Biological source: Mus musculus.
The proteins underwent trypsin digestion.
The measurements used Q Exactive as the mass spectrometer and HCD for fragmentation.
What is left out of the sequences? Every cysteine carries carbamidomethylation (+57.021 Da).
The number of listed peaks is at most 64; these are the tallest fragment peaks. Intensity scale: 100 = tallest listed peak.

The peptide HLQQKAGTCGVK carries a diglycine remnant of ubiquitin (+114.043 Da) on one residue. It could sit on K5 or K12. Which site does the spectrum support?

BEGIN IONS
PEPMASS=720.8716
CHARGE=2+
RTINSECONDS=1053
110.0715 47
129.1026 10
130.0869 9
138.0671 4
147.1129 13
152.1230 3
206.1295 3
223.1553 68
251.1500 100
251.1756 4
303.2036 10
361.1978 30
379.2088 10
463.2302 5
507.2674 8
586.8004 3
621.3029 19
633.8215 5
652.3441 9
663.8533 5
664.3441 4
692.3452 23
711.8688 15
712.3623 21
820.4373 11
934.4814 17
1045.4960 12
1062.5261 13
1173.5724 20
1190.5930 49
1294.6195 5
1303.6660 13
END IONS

What is seen for y1 at 147.1129, y6 at 621.3029 and y7 at 692.3452 fits K5 and does not fit K12. The answer is K5, corresponding to HLQQK[+114.0429]AGTCGVK.

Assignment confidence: 99%
Peak identities: b2 = 251.1500 | a2 = 223.1553 | y10 = 1190.5930 | imm. H = 110.0715 | b3-H2O = 361.1978 | y7 = 692.3452 | precursor-NH3++ = 712.3623 | y10-NH3 = 1173.5724 | y6 = 621.3029 | y8 = 934.4814 | precursor-H2O++ = 711.8688 | y9 = 1062.5261 | y11 = 1303.6660 | y1 = 147.1129 | y9-NH3 = 1045.4960 | b6 = 820.4373 | y3 = 303.2036 | y1-H2O = 129.1026 | b3 = 379.2088 | y1-NH3 = 130.0869 | y11++ = 652.3441 | b4 = 507.2674 | b11 = 1294.6195 | y4 = 463.2302 | y10-H2O++ = 586.8004